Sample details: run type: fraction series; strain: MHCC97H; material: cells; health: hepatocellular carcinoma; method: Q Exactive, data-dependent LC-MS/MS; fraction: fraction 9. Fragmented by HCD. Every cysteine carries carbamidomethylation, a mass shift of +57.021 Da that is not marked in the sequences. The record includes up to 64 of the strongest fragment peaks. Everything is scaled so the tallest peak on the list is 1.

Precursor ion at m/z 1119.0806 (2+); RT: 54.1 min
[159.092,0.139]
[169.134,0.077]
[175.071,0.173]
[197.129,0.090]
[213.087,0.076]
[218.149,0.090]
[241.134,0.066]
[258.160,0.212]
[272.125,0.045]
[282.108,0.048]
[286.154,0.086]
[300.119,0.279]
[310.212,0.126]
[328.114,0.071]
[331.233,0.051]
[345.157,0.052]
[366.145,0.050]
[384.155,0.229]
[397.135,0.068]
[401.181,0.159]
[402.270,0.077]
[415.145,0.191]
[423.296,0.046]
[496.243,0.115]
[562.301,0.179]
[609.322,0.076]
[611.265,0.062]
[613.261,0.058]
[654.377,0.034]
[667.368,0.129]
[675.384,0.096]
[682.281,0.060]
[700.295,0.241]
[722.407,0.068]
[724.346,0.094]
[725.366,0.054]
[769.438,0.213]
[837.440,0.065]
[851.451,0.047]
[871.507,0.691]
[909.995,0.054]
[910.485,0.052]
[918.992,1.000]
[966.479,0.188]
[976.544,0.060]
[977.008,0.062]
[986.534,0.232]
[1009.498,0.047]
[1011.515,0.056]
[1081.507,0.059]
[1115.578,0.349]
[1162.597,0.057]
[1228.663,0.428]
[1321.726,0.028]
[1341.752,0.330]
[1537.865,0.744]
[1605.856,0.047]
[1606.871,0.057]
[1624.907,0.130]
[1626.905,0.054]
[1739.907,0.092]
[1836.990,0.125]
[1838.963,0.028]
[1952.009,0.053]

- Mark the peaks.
  218.149 → y2
331.233 → y3
402.270 → y4
562.301 → y5
675.384 → y6
871.507 → y8
986.534 → y9
1115.578 → y10
1228.663 → y11
1341.752 → y12
1537.865 → y14
769.438 → y14^2
1624.907 → y15
1739.907 → y16
1836.990 → y17
918.992 → y17^2
1952.009 → y18
286.154 → b2
401.181 → b3
613.261 → b5
700.295 → b6
1009.498 → b9
1606.871 → y15-H2O
909.995 → y17-H2O^2
910.485 → y17-NH3^2
682.281 → b6-H2O
258.160 → a2
169.134 → internal PV-CO
197.129 → internal PV
213.087 → internal DP
282.108 → internal PN(+0.98)S-H2O
300.119 → internal PN(+0.98)S
310.212 → internal PVL
328.114 → internal DPN(+0.98)
345.157 → internal LCA
415.145 → internal DPN(+0.98)S
423.296 → internal PVLL
496.243 → internal PN(+0.98)SPV
609.322 → internal PN(+0.98)SPVL
667.368 → internal PVLLED
159.092 → immonium W

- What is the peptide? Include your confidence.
    WVDPN(+0.98)SPVLLEDPVLCALAK (very strong)